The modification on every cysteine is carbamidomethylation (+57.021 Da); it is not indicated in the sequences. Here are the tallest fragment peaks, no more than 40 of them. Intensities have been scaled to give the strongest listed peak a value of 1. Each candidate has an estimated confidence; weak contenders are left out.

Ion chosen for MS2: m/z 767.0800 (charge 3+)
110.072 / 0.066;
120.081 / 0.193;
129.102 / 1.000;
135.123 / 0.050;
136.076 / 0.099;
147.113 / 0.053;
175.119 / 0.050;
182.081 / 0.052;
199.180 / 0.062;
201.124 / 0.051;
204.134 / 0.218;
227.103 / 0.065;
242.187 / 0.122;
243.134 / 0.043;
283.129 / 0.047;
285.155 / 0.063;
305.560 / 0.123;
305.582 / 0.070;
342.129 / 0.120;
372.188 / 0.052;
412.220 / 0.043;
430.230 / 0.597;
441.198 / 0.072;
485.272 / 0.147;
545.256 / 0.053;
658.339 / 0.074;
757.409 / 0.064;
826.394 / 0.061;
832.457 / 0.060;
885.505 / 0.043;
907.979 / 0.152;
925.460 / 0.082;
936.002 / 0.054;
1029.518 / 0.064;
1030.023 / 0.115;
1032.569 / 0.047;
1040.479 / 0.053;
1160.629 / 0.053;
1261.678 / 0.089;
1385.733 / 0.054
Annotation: 147.113 y1 +K; 204.134 y2 +G; 430.230 y4 +PE; 545.256 y5 +D; 658.339 y6 +L; 757.409 y7 +V; 885.505 y8 +K; 1032.569 y9 +F; 1160.629 y11 +GA; 1261.678 y12 +T; 907.979 y17²⁺; 1029.518 y20²⁺ +GAD; 242.187 b2 +LK; 485.272 b5 +GAD; 826.394 b8 +PED; 925.460 b9 +V; 129.102 y1-H2O; 412.220 y4-H2O; 227.103 internal PE; 342.129 internal DPE; 372.188 internal KGAD; 441.198 internal PEDV; 120.081 imm(F); 1030.023 y20²⁺ iso1
Top candidate: LKGADPEDVITGAFKVLDPEGK [0.99]
Molecular formula: C103H167N25O34 | Monoisotopic mass: 2298.2107 Da | Error: +3.2 ppm | Matched intensity: 78% | Precursor neutral mass: 2298.218 Da | Residues the ladder does not order: L1-K2, G3-D5, P6-D8, G12-A13, P19-E20

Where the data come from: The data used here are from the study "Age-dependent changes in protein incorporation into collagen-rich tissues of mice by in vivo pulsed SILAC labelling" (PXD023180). Sampled organism(s): Mus musculus. Conditions of this sample: treatment: pulsed SILAC heavy lysine diet. Protein cleavage by trypsin. Fragmentation was done with HCD.